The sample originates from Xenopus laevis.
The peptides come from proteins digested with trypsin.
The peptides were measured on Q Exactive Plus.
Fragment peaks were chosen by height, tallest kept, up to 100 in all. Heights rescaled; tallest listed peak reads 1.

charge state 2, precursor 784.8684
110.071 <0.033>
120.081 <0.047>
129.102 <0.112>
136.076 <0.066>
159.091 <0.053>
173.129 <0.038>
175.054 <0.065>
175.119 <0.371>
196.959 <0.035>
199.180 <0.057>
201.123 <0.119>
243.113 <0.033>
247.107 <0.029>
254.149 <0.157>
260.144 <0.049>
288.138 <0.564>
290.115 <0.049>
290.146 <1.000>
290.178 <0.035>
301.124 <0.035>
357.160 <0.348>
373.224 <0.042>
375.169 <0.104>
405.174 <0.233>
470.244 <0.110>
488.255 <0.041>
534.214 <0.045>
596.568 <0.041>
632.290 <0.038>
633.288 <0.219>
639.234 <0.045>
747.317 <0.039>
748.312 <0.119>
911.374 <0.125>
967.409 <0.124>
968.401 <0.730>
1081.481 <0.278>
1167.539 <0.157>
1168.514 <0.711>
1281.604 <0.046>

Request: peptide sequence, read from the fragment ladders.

Converting the precursor at m/z 784.8684 (2+) to neutral mass gives 1567.722 Da.

From a start of water plus a proton (19.018), the y ions read from the C-terminal end:
y1 175.119: +156.101 = R
y2 290.146: +115.027 = D
y3 405.174: +115.028 = a mass that would fit D
y4 534.214: +129.040 = E
y5 633.288: +99.074 = V
y6 748.312: +115.024 = D
y7 911.374: +163.062 = Y
y8 968.401: +57.027 = G
y9 1081.481: +113.080 = L/I
y10 1168.514: +87.033 = S
y11 1281.604: +113.090 = L/I
MH+ exceeds the last y ion by 287.13, corresponding to a gap that could be M + R, or T + W

b-ion ladder, read starting at the N-terminus, from a single proton (1.007):
b2 175.054: +174.047 = a gap that could be A + C, or S + S
b3 288.138: +113.084 = L/I
b5 488.255: +200.117 = a gap that could be L/I + S, or T + V

So far the sequence reads [gap 174.047]LLSLGYDVE[gap 115.028]DR, with masses in place of the unread parts. Each L may be isoleucine.

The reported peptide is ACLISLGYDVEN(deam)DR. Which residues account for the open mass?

AC weighs 174.046, for the gap of 174.047.
N(deam) weighs 115.027, for the gap of 115.028.
The whole peptide comes to 1567.719 Da, against 1567.722 measured.

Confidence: secure
Ions assigned:
175.119  y1 +R
290.146  y2 +D
405.174  y3 +N(deam)
534.214  y4 +E
633.288  y5 +V
748.312  y6 +D
911.374  y7 +Y
968.401  y8 +G
1081.481  y9 +L
1168.514  y10 +S
1281.604  y11 +I
175.054  b2 +AC
288.138  b3 +L
488.255  b5 +IS
470.244  b5-H2O
260.144  a3
173.129  internal-IS-CO
201.123  internal-IS
136.076  Imm-Y